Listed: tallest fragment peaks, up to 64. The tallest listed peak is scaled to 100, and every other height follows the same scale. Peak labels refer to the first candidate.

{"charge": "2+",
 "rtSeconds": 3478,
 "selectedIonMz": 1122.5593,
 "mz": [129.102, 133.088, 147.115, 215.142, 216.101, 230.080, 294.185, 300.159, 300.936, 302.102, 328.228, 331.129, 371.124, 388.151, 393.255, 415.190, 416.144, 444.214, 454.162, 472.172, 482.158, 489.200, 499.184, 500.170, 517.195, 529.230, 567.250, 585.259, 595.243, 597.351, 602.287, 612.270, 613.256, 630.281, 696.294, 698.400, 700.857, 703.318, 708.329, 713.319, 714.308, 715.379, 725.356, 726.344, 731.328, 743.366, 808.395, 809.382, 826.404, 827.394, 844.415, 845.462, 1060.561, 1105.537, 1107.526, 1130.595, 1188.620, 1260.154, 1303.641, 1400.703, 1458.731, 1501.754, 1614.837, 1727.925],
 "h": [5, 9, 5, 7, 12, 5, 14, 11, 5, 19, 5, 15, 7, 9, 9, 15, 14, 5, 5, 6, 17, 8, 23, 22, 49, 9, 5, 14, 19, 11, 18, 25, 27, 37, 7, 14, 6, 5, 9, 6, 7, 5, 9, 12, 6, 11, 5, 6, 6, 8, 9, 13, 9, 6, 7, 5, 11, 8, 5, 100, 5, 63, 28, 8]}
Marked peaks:
147.115,y1 +K
294.185,y2 +F
393.255,y3 +V
597.351,y5 +GF
698.400,y6 +T
845.462,y7 +F
1060.561,y9 +SQ
1188.620,y10 +Q
1303.641,y11 +D
1400.703,y12 +P
700.857,y12^2
1501.754,y13 +T
1614.837,y14 +I
1727.925,y15 +I
216.101,b2 +TN
331.129,b3 +D
388.151,b4 +G
517.195,b5 +E
630.281,b6 +I
743.366,b7 +I
844.415,b8 +T
129.102,y1-H2O
371.124,b4-NH3
499.184,b5-H2O
500.170,b5-NH3
612.270,b6-H2O
613.256,b6-NH3
725.356,b7-H2O
726.344,b7-NH3
826.404,b8-H2O
827.394,b8-NH3
489.200,a5
602.287,a6
215.142,internal-IT
230.080,internal-ND
300.159,internal-GEI
302.102,internal-DGE
328.228,internal-IIT
415.190,internal-DGEI
416.144,internal-NDGE
703.318,internal-PDQSQF
Proposed peptides:
1. TNDGEIITPDQSQFTGFVFK, 99%
Modified residues: none | Elemental formula: C101H150N24O34 | Theoretical neutral mass: 2243.0746 Da | Mass error: +13.1 ppm | Matched intensity: 80% | Protein match: Peptide chain release factor 3 (prfC, A0A9Q3XU33) | Location: 261-280 | Organism: Leuconostoc gasicomitatum | Precursor neutral mass: 2243.104 Da

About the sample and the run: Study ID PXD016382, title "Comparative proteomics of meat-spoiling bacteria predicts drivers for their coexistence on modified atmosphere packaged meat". Conditions of this sample: material: bacterial cells; medium: meat simulation medium; time: exponential growth phase. Proteolysis: trypsin. Instrument and fragmentation method: Q Exactive HF-X, HCD.